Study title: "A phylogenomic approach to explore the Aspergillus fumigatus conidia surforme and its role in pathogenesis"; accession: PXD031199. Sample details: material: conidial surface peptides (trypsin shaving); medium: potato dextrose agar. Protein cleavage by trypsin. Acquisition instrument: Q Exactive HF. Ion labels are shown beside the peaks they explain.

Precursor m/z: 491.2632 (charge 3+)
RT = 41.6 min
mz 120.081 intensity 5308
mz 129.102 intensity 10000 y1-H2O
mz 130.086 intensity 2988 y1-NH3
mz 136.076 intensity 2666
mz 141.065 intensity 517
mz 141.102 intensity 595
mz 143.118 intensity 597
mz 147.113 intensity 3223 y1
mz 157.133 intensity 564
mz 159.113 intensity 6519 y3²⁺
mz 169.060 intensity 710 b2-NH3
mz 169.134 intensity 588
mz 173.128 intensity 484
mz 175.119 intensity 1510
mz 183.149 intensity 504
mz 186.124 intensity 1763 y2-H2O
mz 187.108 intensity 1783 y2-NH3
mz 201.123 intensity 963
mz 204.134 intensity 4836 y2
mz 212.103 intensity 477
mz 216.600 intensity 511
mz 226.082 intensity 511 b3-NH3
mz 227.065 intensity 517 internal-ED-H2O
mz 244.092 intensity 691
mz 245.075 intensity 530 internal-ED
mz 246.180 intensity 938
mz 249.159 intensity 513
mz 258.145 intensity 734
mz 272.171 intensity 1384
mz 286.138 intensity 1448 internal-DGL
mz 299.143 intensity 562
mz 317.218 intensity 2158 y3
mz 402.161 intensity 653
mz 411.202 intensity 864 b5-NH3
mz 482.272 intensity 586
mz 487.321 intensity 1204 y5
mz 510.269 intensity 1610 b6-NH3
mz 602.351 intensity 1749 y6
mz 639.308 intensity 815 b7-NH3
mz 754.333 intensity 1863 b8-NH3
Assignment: QGGGKVEDVDGLIGK (90%)
PTMs: none | Formula: C62H106N18O23 | Calculated monoisotopic mass: 1470.7678 Da | Mass error: -0.0 ppm | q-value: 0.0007 | Measured neutral mass: 1470.768 Da